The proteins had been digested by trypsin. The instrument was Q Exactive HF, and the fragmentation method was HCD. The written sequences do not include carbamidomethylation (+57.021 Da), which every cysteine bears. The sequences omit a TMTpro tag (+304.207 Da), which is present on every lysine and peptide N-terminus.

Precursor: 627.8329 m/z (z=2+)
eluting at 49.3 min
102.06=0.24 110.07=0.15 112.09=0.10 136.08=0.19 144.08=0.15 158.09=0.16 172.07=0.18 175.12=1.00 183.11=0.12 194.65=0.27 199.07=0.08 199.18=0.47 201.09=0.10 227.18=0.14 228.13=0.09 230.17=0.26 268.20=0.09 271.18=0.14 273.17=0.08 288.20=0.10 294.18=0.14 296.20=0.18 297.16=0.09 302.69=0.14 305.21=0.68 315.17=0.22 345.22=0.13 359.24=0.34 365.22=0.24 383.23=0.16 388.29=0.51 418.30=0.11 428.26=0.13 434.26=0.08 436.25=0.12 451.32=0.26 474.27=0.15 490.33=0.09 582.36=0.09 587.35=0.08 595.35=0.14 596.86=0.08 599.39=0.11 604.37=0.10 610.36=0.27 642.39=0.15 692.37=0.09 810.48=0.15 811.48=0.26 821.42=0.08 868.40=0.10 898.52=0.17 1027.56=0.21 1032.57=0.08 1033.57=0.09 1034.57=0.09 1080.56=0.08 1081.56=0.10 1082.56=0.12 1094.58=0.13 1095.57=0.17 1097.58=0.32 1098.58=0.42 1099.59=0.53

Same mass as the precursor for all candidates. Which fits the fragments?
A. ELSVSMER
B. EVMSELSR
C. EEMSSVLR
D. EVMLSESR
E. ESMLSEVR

C

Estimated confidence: 90%
Assigned peaks: 102.06 [immonium E]; 112.09 [immonium R-17]; 158.09 [y_1-17]; 175.12 [y_1]; 271.18 [y_2-17]; 288.20 [y_2]; 305.21 [whole tag]; 434.26 [b_1]; 692.37 [y_6]; 821.42 [y_7]; 868.40 [b_5]; 1080.56 [b_7]; 1081.56 [b_7 isotope]; 1082.56 [b_7 2nd isotope]